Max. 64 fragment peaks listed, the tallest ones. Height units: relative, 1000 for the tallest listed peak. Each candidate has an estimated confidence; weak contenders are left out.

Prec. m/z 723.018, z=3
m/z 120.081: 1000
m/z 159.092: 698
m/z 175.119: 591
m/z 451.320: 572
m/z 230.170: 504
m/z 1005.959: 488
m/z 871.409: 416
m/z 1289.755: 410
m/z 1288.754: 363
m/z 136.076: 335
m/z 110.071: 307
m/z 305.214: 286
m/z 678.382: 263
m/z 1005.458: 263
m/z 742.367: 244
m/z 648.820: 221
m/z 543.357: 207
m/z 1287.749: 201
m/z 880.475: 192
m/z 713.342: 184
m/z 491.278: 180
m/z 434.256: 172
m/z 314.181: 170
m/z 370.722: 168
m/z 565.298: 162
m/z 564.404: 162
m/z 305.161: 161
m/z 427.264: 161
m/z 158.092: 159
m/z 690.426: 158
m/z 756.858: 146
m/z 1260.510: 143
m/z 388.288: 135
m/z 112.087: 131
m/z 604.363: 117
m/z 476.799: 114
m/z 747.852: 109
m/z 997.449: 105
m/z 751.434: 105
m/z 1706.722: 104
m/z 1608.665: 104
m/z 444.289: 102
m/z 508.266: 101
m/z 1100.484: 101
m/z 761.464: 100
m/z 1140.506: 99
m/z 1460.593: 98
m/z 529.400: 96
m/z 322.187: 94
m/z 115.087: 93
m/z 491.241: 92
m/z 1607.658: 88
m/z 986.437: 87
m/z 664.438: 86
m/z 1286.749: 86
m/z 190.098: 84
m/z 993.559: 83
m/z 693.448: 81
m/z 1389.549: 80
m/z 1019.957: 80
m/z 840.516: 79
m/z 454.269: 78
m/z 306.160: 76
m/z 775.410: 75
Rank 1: [TMTpro]-RVFAEC[Carbamidomethyl]NDESFWFR (99%)
Elemental formula: C92[13C]7H140N24[15N]2O27S; Calculated mass: 2166.0277 Da; Explained intensity: 47%; Bonds covered: 13 of 13; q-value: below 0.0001; Observed mass: 2166.032 Da
Marked peaks:
mz,ion
112.09,imm. R-NH3
120.08,imm. F
158.09,y1-NH3
159.09,imm. W
175.12,y1
305.16,y2-NH3
305.21,whole tag
322.19,y2
454.27,b5++
491.24,y3-NH3
508.27,y3
543.36,b2-NH3
648.82,b8++
690.43,b3-NH3
713.34,b9++
742.37,y5
747.85,b10-H2O++
756.86,b10++
761.46,b4-NH3
871.41,y6
986.44,y7
1100.48,y8
1260.51,y9
1389.55,y10
1460.59,y11
1607.66,y12
1608.67,y12 isotope
1706.72,y13
Likely co-fragmented peptide: [TMTpro]-GEIFELK[TMTpro]/2 at m/z 722.44, with y1 451.32, b2 491.28, y2 564.40, b3 604.36, y3 693.45, b4 751.43, y4 840.52, b5 880.48, b6 993.56

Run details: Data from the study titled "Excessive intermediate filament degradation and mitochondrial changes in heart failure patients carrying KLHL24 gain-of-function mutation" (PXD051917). Sampled organism(s): Homo sapiens. Proteolysis was carried out with trypsin. Spectra from Orbitrap Exploris 480, fragmentation method HCD.